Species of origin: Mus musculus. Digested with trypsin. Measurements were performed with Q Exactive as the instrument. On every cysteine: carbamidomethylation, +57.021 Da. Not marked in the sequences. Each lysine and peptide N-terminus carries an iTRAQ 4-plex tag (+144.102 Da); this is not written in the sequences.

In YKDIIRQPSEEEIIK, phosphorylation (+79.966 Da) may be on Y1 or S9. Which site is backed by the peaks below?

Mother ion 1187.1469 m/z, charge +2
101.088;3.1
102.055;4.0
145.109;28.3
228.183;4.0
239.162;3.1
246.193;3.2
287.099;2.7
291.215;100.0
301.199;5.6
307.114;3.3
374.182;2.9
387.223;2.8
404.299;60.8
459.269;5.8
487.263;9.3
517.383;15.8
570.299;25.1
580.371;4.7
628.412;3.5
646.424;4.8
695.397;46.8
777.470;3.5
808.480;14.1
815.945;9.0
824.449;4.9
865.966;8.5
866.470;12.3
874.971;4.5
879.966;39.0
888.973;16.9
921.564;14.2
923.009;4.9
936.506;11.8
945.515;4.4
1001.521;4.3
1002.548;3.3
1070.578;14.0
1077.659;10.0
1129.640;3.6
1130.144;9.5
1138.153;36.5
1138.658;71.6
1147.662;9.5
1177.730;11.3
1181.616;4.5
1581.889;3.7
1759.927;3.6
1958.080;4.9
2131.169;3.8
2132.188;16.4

The site of modification is S9; the peptide is YKDIIRQPS[Phospho]EEEIIK. S9 fits b3 at 695.397, b4 at 808.480 and b5 at 921.564; the alternative, Y1, fails to.

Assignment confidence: 99%
Ions assigned: 102.055 [imm(E)] | 145.109 [intact tag] | 291.215 [y1] | 404.299 [y2] | 517.383 [y3] | 580.371 [b2] | 628.412 [y4-18] | 646.424 [y4] | 695.397 [b3] | 808.480 [b4] | 879.966 [b12-98(2+)] | 921.564 [b5] | 936.506 [b13-98(2+)] | 1070.578 [y8-98] | 1077.659 [b6] | 1138.153 [parent-98(2+)] | 1138.658 [parent-98(2+)+i]